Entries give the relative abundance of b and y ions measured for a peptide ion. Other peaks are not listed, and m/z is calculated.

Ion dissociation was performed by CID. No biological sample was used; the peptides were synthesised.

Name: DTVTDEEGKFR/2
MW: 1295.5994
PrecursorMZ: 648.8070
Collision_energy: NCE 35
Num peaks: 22
217.082 7 b2
316.150 6 b3
322.187 16 y2
383.198 5 y6++
417.198 8 b4
440.712 8 y7++
450.282 6 y3
491.235 70 y8++
507.304 39 y4
532.225 11 b5
540.770 76 y9++
591.293 53 y10++
636.346 22 y5
661.268 3 b6
765.389 48 y6
790.310 6 b7
847.332 2 b8
880.416 61 y7
975.427 3 b9
981.464 100 y8
1080.532 15 y9
1122.495 7 b10

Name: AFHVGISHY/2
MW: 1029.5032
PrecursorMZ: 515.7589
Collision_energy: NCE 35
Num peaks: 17
182.081 6 y1
219.113 1 b2
288.642 2 y5++
319.140 5 y2
338.177 10 y6++
356.172 34 b3
356.692 5 b7++
406.706 100 y7++
425.222 21 b8++
455.240 22 b4
480.240 6 y8++
576.278 44 y5
625.346 7 b6
675.346 29 y6
712.378 4 b7
812.405 8 y7
849.437 4 b8

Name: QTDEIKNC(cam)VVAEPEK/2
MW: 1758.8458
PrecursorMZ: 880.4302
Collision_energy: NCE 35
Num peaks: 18
373.208 100 y3
474.183 22 b4
502.251 22 y4
573.288 56 y5
587.267 22 b5
672.356 33 y6
708.364 22 y12++
765.877 22 y13++
771.425 22 y7
816.401 56 y14++
931.455 11 y8
1045.498 100 y9
1088.504 11 b9
1173.593 67 y10
1187.573 22 b10
1286.677 22 y11
1387.652 44 b12
1415.720 11 y12

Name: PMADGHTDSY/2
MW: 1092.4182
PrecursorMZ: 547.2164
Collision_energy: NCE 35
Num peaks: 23
182.081 13 y1
229.101 32 b2
269.113 25 y2
300.138 11 b3
305.126 2 b6++
355.650 7 b7++
384.140 3 y3
397.651 1 y7++
413.163 52 b8++
415.165 23 b4
433.170 4 y8++
456.679 67 b9++
472.186 3 b5
485.188 10 y4
609.245 34 b6
622.247 5 y5
679.268 20 y6
710.293 11 b7
794.295 19 y7
825.320 29 b8
865.332 100 y8
912.352 12 b9
996.373 23 y9

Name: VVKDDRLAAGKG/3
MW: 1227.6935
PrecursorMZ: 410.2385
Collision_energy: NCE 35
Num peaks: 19
199.144 8 b2
327.239 3 b3
332.193 2 y4
336.711 10 y7++
357.201 3 b6++
394.225 52 y8++
403.230 2 y5
442.266 27 b4
451.738 24 y9++
484.780 2 b9++
513.291 8 b10++
515.786 100 y10++
516.314 69 y6
557.293 4 b5
565.320 18 y11++
577.338 2 b11++
672.415 1 y7
787.442 4 y8
902.469 2 y9